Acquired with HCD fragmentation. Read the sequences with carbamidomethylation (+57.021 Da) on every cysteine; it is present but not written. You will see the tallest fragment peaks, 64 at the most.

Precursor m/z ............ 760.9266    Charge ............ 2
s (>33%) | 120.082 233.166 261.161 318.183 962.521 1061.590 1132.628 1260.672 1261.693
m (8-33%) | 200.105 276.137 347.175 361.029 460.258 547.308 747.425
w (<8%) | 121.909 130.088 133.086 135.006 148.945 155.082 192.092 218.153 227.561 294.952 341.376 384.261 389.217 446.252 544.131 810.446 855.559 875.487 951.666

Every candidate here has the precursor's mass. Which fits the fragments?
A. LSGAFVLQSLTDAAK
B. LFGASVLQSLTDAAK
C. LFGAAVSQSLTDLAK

Result: C, LFGAAVSQSLTDLAK.

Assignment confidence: 99%
Peak labels: 962.521: y9+, 233.166: a2+, 1260.672: y13+, 1061.590: y10+, 318.183: b3+, 1132.628: y11+, 120.082: immonium F, 261.161: b2+, 747.425: y7+, 347.175: int FGAA, 276.137: int FGA, 547.308: y5+, 200.105: int GAA, 460.258: b5+, 875.487: y8+, 389.217: b4+, 218.153: y2+, 130.088: y1-NH3+